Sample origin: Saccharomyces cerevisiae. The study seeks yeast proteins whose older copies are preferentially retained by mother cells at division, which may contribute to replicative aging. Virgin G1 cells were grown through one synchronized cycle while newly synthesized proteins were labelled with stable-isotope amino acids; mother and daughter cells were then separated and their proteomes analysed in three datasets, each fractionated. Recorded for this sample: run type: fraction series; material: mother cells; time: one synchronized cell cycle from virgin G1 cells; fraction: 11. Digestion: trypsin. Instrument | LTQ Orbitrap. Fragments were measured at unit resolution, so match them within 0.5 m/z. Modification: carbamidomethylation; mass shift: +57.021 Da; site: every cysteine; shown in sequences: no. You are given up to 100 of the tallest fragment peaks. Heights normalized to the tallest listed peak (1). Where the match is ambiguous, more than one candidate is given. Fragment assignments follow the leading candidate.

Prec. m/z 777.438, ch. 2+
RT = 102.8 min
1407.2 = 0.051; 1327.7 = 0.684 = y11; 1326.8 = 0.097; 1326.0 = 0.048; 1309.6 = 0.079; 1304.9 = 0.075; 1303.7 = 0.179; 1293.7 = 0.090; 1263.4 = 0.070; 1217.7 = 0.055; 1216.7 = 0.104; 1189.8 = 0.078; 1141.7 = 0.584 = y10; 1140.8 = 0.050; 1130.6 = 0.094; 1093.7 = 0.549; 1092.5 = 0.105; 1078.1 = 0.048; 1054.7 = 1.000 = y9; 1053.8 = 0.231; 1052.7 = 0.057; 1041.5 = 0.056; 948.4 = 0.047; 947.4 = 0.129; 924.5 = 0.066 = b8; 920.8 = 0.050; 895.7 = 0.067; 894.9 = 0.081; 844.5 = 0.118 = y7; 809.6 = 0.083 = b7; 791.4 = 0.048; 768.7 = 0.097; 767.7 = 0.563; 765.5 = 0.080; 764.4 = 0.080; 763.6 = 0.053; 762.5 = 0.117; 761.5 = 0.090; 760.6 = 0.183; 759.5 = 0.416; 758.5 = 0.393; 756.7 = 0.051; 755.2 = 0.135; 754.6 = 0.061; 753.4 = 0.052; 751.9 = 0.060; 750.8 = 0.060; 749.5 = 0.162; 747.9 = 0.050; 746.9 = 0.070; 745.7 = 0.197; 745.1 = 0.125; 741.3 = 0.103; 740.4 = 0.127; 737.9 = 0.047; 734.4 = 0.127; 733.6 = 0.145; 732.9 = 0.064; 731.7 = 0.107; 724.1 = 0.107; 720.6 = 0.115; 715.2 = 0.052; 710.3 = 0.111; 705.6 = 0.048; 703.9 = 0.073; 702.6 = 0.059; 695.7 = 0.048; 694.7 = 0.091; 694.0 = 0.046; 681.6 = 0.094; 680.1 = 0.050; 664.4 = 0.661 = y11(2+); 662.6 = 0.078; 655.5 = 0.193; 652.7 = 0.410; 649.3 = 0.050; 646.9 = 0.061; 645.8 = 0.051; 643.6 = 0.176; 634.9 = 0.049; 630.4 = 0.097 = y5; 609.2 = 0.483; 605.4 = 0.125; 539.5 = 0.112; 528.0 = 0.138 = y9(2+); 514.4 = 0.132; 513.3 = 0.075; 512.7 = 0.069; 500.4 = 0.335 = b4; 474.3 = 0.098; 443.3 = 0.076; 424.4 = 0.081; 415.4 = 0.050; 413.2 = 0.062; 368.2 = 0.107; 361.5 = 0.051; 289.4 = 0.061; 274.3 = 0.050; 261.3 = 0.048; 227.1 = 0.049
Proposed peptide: IIWSPIVDSLYNK[Label:13C(6)] - very high
Molecular formula: C68[13C]6H114N16O20 | Bond coverage: 6 of 12 | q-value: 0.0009 | Species: Saccharomyces cerevisiae | Precursor neutral mass: 1552.861 Da | Stretches of unproven order: P5-I6, S9-K13